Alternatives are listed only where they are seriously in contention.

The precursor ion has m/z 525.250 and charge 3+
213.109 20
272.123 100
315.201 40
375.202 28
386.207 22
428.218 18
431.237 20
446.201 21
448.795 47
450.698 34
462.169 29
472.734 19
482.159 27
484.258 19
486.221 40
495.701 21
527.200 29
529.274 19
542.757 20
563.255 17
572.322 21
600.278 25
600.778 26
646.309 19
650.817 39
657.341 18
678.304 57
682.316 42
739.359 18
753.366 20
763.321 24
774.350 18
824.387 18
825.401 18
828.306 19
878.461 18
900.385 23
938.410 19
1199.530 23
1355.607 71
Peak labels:
internal-GVD	272.123
y3	315.201
b4	375.202
y8++	450.698
y9++	486.221
y10++	542.757
y11++	600.278
y11++ 13C	600.778
y13++	678.304
y8	900.385
y11	1199.530
y13	1355.607
Peptide matches:
#1 FAGVDLASDHDMPAK - 90%
PTMs: none
Formula: C68H104N18O23S
Calculated mass: 1572.7242 Da
Matched intensity: 43%
Backbone bonds with an ion: 6 of 14
Species: Caulobacter vibrioides
Order taken from the database: F1-A2, G3-V4, S8-M12, P13-K15

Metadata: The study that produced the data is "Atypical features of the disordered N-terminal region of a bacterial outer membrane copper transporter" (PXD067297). The sample was obtained from Caulobacter vibrioides NA1000. Conditions of this sample: strain: NA1000; medium: PYE. The peptides come from proteins digested with trypsin. Acquired on timsTOF Pro.